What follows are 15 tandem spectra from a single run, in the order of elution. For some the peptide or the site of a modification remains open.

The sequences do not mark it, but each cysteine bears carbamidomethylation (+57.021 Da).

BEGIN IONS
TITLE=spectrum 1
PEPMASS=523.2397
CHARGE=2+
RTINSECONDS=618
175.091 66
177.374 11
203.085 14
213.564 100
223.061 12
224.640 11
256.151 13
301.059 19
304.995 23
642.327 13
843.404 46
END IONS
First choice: AMSNAEHTGK (0.60)
Identified fragments:
175.091: a2
203.085: b2
642.327: y6
843.404: y8

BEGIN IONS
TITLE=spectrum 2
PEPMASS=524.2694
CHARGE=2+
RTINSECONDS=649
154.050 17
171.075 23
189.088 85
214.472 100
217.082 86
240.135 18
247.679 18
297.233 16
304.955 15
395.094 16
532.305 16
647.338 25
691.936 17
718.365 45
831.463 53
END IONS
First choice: SELADQKEK (0.99)
Mods: none; Mass error: -0.1 ppm
Identified fragments:
189.088: a2
217.082: b2
532.305: y4
647.338: y5
718.365: y6
831.463: y7

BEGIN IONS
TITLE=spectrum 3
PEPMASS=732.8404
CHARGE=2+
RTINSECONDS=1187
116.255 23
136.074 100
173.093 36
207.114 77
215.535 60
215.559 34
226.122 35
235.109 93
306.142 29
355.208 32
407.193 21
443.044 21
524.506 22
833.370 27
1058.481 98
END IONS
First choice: YAATPQDAYEHAK (0.90)
Mods: none; Mass error: -1.3 ppm
Identified fragments:
136.074: imm(Y)
173.093: int(AT)
207.114: a2
235.109: b2
306.142: b3
355.208: y3
407.193: b4
833.370: y7
1058.481: y9

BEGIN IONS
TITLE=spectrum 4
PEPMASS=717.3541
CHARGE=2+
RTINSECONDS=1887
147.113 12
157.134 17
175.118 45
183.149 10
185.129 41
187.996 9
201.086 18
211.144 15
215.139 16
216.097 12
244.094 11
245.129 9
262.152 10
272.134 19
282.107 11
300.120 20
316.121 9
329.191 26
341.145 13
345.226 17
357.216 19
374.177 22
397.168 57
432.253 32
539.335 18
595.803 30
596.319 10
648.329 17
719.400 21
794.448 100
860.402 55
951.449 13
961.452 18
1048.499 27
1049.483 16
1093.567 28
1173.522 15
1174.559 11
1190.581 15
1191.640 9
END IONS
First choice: NEPPSDPSAPIPGR (0.90)
Mods: none; Mass error: -0.7 ppm
Identified fragments:
175.118: y1
216.097: a2
244.094: b2
282.107: int(PSD-H2O)
300.120: int(PSD)
329.191: y3
341.145: b3
397.168: int(PPSD)
539.335: y5
595.803: y12^2+
794.448: y8
1093.567: y11

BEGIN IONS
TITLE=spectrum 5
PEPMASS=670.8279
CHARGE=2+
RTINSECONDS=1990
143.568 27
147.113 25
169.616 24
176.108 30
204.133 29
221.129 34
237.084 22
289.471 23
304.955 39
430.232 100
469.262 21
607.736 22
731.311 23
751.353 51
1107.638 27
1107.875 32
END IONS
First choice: FTQNVGYTPEGK (0.90)
Mods: none; Mass error: +0.3 ppm
Identified fragments:
147.113: y1
204.133: y2
221.129: a2
430.232: y4
751.353: y7

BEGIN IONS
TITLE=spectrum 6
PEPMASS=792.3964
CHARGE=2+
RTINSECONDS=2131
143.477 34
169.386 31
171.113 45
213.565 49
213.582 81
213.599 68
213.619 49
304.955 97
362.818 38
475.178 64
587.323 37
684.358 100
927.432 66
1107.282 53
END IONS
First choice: VAINCVDQPPVTDR (0.60)
Identified fragments:
171.113: b2
587.323: y5
684.358: y6

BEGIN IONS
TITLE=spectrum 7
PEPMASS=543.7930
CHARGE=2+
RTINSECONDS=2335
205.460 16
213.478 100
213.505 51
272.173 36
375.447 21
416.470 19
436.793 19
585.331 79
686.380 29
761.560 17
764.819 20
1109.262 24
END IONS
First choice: EGTLTPAELR (0.60)
Identified fragments:
585.331: y5
686.380: y6

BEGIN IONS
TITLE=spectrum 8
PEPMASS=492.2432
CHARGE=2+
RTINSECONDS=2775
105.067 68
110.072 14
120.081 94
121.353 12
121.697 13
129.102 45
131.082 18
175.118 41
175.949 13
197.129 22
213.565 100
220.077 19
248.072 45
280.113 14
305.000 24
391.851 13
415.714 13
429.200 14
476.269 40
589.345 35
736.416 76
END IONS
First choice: SCFLAMVR (0.99)
Mods: only the fixed ones; Mass error: -1.0 ppm
Identified fragments:
120.081: imm(F)
175.118: y1
220.077: a2
248.072: b2
476.269: y4
589.345: y5
736.416: y6

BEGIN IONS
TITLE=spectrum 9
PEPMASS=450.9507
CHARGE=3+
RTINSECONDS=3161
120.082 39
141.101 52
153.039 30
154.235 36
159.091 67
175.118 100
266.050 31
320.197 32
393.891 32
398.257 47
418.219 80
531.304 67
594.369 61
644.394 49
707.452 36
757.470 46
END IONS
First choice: LRQPVLLIWGR (0.99)
Mods: none; Mass error: +0.5 ppm
Identified fragments:
159.091: imm(W)
175.118: y1
398.257: b3
418.219: y3
531.304: y4
594.369: b5
644.394: y5
707.452: b6
757.470: y6

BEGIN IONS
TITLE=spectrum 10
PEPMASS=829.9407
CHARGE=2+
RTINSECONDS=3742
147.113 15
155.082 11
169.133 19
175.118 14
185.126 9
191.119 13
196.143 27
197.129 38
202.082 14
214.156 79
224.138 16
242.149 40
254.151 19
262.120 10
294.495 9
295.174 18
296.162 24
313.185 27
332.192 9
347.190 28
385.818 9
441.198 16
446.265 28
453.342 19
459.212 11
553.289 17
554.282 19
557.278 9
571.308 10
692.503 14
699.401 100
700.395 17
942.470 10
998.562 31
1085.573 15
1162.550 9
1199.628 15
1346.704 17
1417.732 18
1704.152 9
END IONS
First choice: QIAFNSGLEPGVVAEK (0.99)
Mods: none; Mass error: -0.4 ppm
Identified fragments:
147.113: y1
155.082: int(PG)
202.082: int(NS)
214.156: a2
224.138: b2-H2O
242.149: b2
254.151: int(PGV)
262.120: int(FN)
295.174: b3-H2O
296.162: b3-NH3
313.185: b3
347.190: y3
446.265: y4
557.278: b5-NH3
699.401: y7
942.470: b9-H2O
998.562: y10
1085.573: y11
1199.628: y12
1346.704: y13
1417.732: y14

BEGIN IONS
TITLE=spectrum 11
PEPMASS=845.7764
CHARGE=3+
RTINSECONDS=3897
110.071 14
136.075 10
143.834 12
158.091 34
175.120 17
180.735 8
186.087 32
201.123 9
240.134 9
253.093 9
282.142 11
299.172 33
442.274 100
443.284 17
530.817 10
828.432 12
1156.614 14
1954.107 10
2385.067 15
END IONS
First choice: NALSSTLVSQLHQGLSAAEADPAVR (0.90)
Mods: none; Mass error: -0.6 ppm
Identified fragments:
110.071: imm(H)
158.091: a2
175.120: y1
186.087: b2
201.123: int(LS)
282.142: b3-NH3
299.172: b3
442.274: y4
828.432: y8
1156.614: y12

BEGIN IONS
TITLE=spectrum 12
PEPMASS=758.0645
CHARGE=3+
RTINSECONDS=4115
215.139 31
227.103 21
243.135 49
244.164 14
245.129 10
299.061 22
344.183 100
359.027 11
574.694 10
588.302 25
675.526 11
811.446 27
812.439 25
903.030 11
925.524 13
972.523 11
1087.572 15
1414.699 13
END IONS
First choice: LEVFNAALAAADGGPTTEATKPK (0.60)
Identified fragments:
215.139: a2
243.135: b2
244.164: y2
972.523: y9
1414.699: y15

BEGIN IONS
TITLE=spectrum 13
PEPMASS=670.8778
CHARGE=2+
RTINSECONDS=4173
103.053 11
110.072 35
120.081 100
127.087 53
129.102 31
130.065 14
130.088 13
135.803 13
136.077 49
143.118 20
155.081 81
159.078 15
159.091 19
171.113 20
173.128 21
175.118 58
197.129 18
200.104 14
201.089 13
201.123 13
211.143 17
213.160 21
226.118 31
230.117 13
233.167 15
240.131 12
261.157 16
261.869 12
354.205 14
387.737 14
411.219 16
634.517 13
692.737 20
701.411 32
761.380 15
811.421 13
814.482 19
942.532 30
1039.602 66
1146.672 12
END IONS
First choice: GPFPGALWLQVR (0.90)
Mods: none; Mass error: +0.7 ppm
Identified fragments:
120.081: imm(F)
127.087: a2
155.081: b2
159.091: imm(W)
175.118: y1
226.118: int(PGA)
701.411: y5
814.482: y6
1039.602: y9

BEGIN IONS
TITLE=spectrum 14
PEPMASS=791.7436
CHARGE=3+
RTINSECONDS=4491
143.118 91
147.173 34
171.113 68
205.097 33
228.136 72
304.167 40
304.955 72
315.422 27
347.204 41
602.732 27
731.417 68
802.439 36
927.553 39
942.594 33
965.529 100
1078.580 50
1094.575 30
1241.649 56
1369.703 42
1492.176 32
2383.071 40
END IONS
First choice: AVGFVGSSDIAQYIYAGAAATGKR (0.90)
Mods: none; Mass error: -1.5 ppm
Identified fragments:
143.118: a2
171.113: b2
205.097: int(GF)
228.136: b3
731.417: y8
802.439: y9
965.529: y10
1078.580: y11
1241.649: y12
1369.703: y13

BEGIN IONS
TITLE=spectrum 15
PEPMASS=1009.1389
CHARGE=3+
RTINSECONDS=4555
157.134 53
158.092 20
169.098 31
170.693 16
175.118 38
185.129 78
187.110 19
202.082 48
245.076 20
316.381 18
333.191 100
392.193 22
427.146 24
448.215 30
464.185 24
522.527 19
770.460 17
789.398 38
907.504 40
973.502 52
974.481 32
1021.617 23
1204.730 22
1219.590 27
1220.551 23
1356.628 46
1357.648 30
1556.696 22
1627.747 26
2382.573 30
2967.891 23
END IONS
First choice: IASNFDVFDFELAAEHMDALGGLNDGTR (0.90)
Mods: none; Mass error: +0.8 ppm
Identified fragments:
157.134: a2
158.092: y1-NH3
175.118: y1
185.129: b2
202.082: int(SN)
333.191: y3
448.215: y4
789.398: y8
973.502: y10
1219.590: y12
1356.628: y13
1556.696: y15
1627.747: y16

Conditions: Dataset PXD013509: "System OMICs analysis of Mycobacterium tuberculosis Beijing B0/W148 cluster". The sample was sourced from Mycobacterium tuberculosis. The sample: material: cells; medium: Middlebrook 7H9 with OADC; extract: whole-cell lysate, in-gel trypsin digest. The proteins were cleaved with trypsin. These spectra were measured on Q Exactive.